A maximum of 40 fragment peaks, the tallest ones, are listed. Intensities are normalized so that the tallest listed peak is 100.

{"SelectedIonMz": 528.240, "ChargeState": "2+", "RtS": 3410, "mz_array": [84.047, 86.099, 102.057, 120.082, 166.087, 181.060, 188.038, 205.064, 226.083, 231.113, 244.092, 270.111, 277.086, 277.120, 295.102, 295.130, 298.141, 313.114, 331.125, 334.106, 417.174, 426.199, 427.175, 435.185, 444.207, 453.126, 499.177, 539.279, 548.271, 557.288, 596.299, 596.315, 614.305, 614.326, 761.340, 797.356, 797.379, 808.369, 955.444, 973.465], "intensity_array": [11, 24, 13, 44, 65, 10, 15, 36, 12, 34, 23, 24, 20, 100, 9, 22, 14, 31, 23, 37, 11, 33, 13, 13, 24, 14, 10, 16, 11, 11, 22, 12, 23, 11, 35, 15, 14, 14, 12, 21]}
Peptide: QDSLLGM[Oxidation]EF (99%)
Theoretical neutral mass: 1054.4641 Da; Matched intensity: 74%; Bond coverage: 7 of 8; From protein: Fatty acid synthase (FASN, P49327); Precursor neutral mass: 1054.465 Da; Residues whose order the peaks leave open: Q1-D2
Peak annotations:
84.047 → immonium E-18
86.099 → immonium L/I
102.057 → immonium E
120.082 → immonium F
166.087 → y1
205.064 → internal GM[Oxidation]
226.083 → b2-18
244.092 → b2
277.086 → internal M[Oxidation]E
277.120 → y2-18
295.130 → y2
313.114 → b3-18
331.125 → b3
334.106 → internal GM[Oxidation]E
426.199 → b4-18
427.175 → b4-17
435.185 → y4-64
444.207 → b4
499.177 → y4
539.279 → b5-18
548.271 → y5-64
557.288 → b5
596.299 → b6-18
614.305 → b6
761.340 → b7

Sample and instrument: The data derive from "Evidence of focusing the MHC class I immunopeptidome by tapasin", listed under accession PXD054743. Organism: Homo sapiens. Recorded for this sample: strain: LCL 721.220; material: B-lymphoblast cell line; genotype: HLA-B*44:05 W147A mutant with tapasin; extract: MHC class I immunoaffinity purified peptides, acid eluted; fraction: 3. These are peptides measured without any protease digest. For these measurements the instrument was TripleTOF 5600.